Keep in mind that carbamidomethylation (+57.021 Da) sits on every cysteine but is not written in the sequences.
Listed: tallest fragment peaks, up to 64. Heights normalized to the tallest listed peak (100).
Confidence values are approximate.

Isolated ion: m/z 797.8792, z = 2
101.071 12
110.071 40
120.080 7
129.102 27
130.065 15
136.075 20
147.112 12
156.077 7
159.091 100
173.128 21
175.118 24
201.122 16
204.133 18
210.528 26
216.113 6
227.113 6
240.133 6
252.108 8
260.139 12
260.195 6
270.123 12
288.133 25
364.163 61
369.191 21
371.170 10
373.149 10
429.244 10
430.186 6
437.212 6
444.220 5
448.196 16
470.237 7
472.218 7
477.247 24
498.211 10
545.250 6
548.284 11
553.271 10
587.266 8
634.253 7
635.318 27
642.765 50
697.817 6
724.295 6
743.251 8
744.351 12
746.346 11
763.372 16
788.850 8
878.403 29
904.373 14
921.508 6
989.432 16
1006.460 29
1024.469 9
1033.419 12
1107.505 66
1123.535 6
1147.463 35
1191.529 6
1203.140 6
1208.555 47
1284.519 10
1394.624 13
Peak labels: y1 = 147.112 | y2 = 204.133 | y3 = 364.163 | y4 = 477.247 | y5 = 548.284 | y6 = 635.318 | y7 = 763.372 | y8 = 878.403 | y9 = 1006.460 | y10 = 1107.505 | y11 = 1208.555 | y12 = 1394.624 | y12^2 = 697.817 | b2 = 201.122 | y1-H2O = 129.102 | y7-NH3 = 746.346 | y9-NH3 = 989.432 | y10-H2O^2 = 545.250 | y11-NH3 = 1191.529 | b3-H2O = 369.191 | b4-H2O = 470.237 | a2 = 173.128 | int. TW-CO = 260.139 | int. TW-H2O = 270.123 | int. TW = 288.133 | Q immonium = 101.071 | W immonium = 159.091
Top candidate: VTWTTQDQSAICGK
Posterior probability: 99%
Other candidates: none found
Elemental formula: C67H107N19O24S | Precursor mass error: -1.2 ppm | Bonds covered: 12 of 13 | From protein: Sodium/calcium exchanger 3-like (LOC116288705, A0A6P8H4W5) | Position in protein: 492-505 | Stretches of unproven order: V1-T2

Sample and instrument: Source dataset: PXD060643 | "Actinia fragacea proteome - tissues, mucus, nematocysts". This sample is of Actinia fragacea origin. SDT lysis with sonication (tissues homogenised), FASP with trypsin digestion, C18 desalting; nano-LC-MS/MS on PepMap C18 column, Q Exactive HF, positive mode, data-dependent top-15 acquisition. Recorded for this sample: material: nematocysts; extract: SDT buffer protein extract, trypsin digest. The enzyme used for digestion was trypsin. The instrument was Q Exactive HF.